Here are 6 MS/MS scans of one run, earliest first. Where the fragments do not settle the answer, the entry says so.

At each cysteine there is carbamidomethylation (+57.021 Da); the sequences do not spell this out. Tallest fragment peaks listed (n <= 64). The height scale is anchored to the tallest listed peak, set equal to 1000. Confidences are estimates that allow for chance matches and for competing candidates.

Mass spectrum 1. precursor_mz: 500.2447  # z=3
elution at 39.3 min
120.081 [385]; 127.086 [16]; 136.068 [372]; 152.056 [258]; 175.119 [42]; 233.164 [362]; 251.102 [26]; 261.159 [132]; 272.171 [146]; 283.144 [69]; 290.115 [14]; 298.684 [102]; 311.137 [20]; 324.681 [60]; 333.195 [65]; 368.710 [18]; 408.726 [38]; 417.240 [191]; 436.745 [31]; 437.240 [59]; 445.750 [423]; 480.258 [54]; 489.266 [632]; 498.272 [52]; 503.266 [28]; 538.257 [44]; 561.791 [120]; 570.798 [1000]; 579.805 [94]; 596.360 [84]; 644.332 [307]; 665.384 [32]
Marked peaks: 175.119 = y1; 272.171 = y2; 596.360 = y5; 298.684 = y5^2; 538.257 = y10^2; 261.159 = b2; 665.384 = y6-H3PO4; 333.195 = y6-H3PO4^2; 368.710 = y7-H3PO4^2; 417.240 = y8-H3PO4^2; 445.750 = y9-H3PO4^2; 489.266 = y10-H3PO4^2; 570.798 = y11-H3PO4^2; 644.332 = y12-H3PO4^2; 233.164 = a2; 251.102 = internal-YS; 283.144 = internal-FY-CO; 311.137 = internal-FY; 120.081 = immonium F
Potential peptides:
1) IFYSGPAS(ph)PARPR - more likely than not, 65%
2) anything else - less likely, 35%

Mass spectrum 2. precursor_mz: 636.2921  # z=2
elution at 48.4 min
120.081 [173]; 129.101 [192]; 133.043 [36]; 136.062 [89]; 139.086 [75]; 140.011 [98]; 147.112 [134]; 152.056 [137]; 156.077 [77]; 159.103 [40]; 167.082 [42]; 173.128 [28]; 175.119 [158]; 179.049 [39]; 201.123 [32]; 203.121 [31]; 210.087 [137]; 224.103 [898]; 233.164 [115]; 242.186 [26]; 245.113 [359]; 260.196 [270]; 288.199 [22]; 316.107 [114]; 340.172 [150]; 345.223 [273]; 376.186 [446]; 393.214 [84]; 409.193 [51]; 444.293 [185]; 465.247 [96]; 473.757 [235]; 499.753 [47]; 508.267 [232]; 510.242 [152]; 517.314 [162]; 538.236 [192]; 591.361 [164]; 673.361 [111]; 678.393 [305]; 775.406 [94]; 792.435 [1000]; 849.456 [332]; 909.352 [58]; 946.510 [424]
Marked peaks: 175.119 = y1; 288.199 = y2; 345.223 = y3; 444.293 = y4; 591.361 = y5; 678.393 = y6; 792.435 = y7; 849.456 = y8; 946.510 = y9; 473.757 = y9^2; 775.406 = y7-NH3; 465.247 = y9-NH3^2; 508.267 = y10-H3PO4^2; 909.352 = b9-H2O; 120.081 = immonium F
Potential peptides:
1) ASS(ph)PGNSFVGLR - highly likely, 95%
2) AS(ph)SPGNSFVGLR - less likely, 5%

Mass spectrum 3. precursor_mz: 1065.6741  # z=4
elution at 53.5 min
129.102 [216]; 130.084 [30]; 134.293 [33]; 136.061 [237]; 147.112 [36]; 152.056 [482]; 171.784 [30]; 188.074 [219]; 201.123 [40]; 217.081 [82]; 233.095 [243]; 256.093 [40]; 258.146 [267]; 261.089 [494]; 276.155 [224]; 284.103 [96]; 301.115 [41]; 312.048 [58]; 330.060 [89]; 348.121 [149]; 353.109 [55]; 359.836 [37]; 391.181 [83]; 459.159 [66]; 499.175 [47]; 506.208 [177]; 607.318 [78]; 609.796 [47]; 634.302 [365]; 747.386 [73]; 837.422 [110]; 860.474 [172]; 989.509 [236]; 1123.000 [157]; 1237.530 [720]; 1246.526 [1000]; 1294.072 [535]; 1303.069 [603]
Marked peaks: 147.112 = y1; 276.155 = y2; 391.181 = y3; 506.208 = y4; 634.302 = y5; 747.386 = y6; 860.474 = y7; 989.509 = y8; 129.102 = y1-H2O; 258.146 = y2-H2O; 607.318 = y10-NH3^2; 301.115 = internal-DQG
Potential peptides:
1) M(ox)ESEGGADDSVEEGDLLCDDDNEDQGDN(deam)QLELIKDDEK with an M+1 precursor - less likely, 20%
2) M(ox)ESEGGADDSVEEGDLLCDDDN(deam)EDQGDNQLELIKDDEK with an M+1 precursor - less likely, 20%
3) M(ox)ESEGGADDSVEEGDLLCDDDNEDQGDNQLELIKDDEK with an M+2 precursor - less likely, 10%
4) M(ox)ESEGGADDSVEEGDLLCDDDNEDQGDNQ(deam)LELIKDDEK with an M+1 precursor - less likely, 5%
5) anything else - about even, 45%

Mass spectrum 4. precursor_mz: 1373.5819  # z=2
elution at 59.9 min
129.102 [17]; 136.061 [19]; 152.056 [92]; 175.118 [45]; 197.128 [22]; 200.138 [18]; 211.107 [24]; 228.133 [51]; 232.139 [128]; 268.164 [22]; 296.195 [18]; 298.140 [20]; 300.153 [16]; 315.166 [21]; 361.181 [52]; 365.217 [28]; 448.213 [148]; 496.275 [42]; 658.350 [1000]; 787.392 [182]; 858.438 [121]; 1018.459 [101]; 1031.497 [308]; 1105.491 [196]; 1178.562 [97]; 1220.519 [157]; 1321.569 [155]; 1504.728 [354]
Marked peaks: 175.118 = y1; 232.139 = y2; 361.181 = y3; 448.213 = y4; 658.350 = y6; 787.392 = y7; 858.438 = y8; 1018.459 = y9; 1105.491 = y10; 1220.519 = y11; 1321.569 = y12; 129.102 = a2; 298.140 = internal-AEP; 300.153 = internal-GEI
Potential peptides:
1) GVSGEIS(ph)DTELEQTDSCAEPLSEGR - less likely, 35%
2) GVS(ph)GEISDTELEQTDSCAEPLSEGR - less likely, 35%
3) GVSGEISDT(ph)ELEQTDSCAEPLSEGR - less likely, 20%

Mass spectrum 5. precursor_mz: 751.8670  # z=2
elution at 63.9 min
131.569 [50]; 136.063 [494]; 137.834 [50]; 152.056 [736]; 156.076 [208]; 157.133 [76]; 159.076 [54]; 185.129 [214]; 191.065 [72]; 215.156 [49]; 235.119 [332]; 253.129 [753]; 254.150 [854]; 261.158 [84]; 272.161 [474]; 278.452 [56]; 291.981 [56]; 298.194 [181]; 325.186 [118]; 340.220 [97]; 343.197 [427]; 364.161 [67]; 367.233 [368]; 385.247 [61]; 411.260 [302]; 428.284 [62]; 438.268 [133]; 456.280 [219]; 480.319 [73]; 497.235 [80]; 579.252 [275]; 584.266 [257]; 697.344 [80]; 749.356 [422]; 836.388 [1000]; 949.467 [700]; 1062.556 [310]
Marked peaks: 156.076 = y1; 253.129 = y2; 159.076 = b2; 272.161 = b3; 343.197 = b4; 456.280 = b5; 235.119 = y2-H2O; 364.161 = y3-H2O; 579.252 = y5-H3PO4; 749.356 = y7-H3PO4; 836.388 = y8-H3PO4; 949.467 = y9-H3PO4; 1062.556 = y10-H3PO4; 254.150 = b3-H2O; 325.186 = b4-H2O; 438.268 = b5-H2O; 428.284 = a5; 157.133 = internal-LA-CO; 185.129 = internal-LA; 385.247 = internal-SLAL
Potential peptides:
1) ASLALLSGLS(ph)QEPH - almost certain, 98%

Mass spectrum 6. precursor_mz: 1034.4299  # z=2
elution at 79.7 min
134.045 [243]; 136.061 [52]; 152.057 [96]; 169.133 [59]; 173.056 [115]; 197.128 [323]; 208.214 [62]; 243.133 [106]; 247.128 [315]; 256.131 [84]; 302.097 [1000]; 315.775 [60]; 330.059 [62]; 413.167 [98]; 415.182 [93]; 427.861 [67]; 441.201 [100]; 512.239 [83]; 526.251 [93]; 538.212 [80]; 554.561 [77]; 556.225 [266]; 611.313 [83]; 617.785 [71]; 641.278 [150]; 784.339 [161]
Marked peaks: 134.045 = y1; 247.128 = y2; 173.056 = b2; 302.097 = b3; 415.182 = b4; 512.239 = b5; 611.313 = b6; 169.133 = internal-PV-CO; 197.128 = internal-PV; 243.133 = internal-EL; 441.201 = internal-PVED; 556.225 = internal-PVEDD
Potential peptides:
1) DGELPVEDDIDLS(ph)DVELD - highly likely, 90%

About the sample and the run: The sample was sourced from Homo sapiens. Experimental condition: material: cancer cell line. The peptides come from proteins digested with trypsin. Data were collected on Q Exactive Plus.